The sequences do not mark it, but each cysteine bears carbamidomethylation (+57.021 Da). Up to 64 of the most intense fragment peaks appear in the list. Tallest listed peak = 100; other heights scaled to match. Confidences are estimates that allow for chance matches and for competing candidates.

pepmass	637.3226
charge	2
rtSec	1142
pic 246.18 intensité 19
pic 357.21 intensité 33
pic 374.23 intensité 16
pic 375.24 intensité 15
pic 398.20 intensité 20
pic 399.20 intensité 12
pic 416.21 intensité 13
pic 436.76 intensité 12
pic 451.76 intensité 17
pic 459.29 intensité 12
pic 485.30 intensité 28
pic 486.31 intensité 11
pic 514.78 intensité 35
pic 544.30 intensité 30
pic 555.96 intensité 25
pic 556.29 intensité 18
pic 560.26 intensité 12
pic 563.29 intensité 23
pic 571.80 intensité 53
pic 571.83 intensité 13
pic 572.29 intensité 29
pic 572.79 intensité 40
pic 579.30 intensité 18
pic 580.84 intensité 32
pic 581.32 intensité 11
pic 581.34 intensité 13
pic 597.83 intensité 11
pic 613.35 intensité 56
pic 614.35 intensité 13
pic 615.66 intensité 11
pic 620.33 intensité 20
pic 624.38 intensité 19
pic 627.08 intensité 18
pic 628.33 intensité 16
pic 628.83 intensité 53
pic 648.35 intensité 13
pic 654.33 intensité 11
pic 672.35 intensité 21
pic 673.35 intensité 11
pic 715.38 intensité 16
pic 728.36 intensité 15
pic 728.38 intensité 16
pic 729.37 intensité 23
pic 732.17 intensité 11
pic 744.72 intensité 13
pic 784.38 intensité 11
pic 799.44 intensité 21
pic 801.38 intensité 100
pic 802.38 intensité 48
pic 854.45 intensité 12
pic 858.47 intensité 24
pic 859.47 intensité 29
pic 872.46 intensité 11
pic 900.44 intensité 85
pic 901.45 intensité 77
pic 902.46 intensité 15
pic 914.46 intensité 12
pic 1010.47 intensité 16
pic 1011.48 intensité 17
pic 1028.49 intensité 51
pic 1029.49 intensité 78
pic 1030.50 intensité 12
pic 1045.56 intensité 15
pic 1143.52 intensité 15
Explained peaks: y2+ = 246.18 | y3+ = 374.23 | y7+ = 858.47 | b4+ = 416.21 | b5+ = 544.30 | b6+ = 672.35 | b7+ = 801.38 | b8+ = 900.44 | b9+ = 1028.49 | b9++ = 514.78 | b10++ = 571.80 | y3-NH3+ = 357.21 | b4-H2O+ = 398.20 | b6-H2O+ = 654.33 | b7-NH3+ = 784.38 | b9-H2O+ = 1010.47 | b9-NH3+ = 1011.48 | a8+ = 872.46 | p-H2O++ = 628.33 | b6+ M+1 = 673.35 | b7+ M+1 = 802.38
First choice: NDSVKQEVQNL
Probability correct: 0.99
Mods: none | Calculated monoisotopic mass: 1272.6310 Da | Mass error: -0.3 ppm | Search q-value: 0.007 | Residues whose order the peaks leave open: N1-V4

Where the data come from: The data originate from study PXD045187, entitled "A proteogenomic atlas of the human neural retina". The sample was taken from Homo sapiens. Conditions of this sample: material: neural retina; clinical group: healthy (no visual impairment). For digestion, chymotrypsin was used. Acquired on timsTOF Pro 2. Fragment tolerance: 0.5 m/z.